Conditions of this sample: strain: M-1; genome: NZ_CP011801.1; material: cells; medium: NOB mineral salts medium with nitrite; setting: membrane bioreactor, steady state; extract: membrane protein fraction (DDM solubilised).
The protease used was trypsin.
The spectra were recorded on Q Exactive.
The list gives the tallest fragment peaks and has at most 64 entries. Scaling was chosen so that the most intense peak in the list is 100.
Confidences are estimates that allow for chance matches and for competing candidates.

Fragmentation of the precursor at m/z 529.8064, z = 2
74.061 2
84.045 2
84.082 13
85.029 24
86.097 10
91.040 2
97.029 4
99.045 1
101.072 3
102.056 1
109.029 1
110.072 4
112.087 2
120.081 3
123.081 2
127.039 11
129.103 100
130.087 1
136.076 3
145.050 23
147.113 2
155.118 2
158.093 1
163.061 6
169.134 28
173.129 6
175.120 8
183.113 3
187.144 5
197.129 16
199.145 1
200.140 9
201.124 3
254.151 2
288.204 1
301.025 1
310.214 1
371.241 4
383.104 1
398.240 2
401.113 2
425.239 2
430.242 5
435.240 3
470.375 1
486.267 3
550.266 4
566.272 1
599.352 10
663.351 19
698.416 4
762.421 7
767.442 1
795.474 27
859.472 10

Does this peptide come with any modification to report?
Yes (oxidation on M7).

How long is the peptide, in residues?
The peptide has 9 residues.

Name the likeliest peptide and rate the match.
1. AKPVIDM(ox)IR	99%

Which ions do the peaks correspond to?
ion	m/z
imm. K-NH3	84.082
imm. L/I	86.097
imm. R-NH3	112.087
y1-NH3	158.093
y1	175.120
b2-NH3	183.113
b2	200.140
y2	288.204
y3-CH4SO	371.241
y7-CH4SO^2+	398.240
y7^2+	430.242
y3	435.240
y4-CH4SO	486.267
y4	550.266
y5-CH4SO	599.352
y5	663.351
y6	762.421
y7-CH4SO	795.474
y7	859.472

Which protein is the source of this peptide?
Large ribosomal subunit protein uL22 (rplV, A0A0K2G9U8), residues 18 to 26.

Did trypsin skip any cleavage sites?
No missed cleavages.

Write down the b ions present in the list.
b2.

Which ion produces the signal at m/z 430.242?
The peak at m/z 430.242 comes from y7^2+, that is, the last 7 residues (PVIDMIR), charge 2+.